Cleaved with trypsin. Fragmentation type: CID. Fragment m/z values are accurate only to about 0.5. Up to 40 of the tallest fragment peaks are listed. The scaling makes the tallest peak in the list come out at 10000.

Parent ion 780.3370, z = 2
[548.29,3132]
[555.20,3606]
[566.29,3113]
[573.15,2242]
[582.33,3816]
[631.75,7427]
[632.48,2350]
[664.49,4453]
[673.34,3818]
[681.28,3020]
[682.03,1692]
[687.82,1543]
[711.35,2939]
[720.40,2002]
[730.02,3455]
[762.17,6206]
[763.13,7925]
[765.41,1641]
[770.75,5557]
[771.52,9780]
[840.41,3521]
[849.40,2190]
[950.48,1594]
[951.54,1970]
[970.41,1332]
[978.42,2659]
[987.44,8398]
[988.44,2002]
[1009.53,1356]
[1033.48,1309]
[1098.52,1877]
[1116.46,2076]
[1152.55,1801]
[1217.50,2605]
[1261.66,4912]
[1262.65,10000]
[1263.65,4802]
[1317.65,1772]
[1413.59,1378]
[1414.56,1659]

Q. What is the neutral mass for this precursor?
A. 1558.659 Da. Working: subtract the proton mass 1.00728 from the m/z, then multiply by 2.

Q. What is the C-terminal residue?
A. Lysine, K.

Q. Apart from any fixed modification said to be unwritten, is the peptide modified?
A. Yes, this peptide carries propionamide on C9.

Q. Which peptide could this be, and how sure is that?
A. DVQTEFEEC[Propionamide]FNK
Confidence: very likely

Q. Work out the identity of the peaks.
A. {"b5-H2O": 555.20, "b5": 573.15, "y4": 582.33, "y10++": 673.34, "y5": 711.35, "b6": 720.40, "precursor-H2O++": 771.52, "y6": 840.41, "b7": 849.40, "y7-NH3": 970.41, "b8": 978.42, "y7": 987.44, "y7 isotope": 988.44, "y8-H2O": 1098.52, "y8": 1116.46, "b9": 1152.55, "y9": 1217.50, "b11": 1413.59}

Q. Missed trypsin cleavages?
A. None.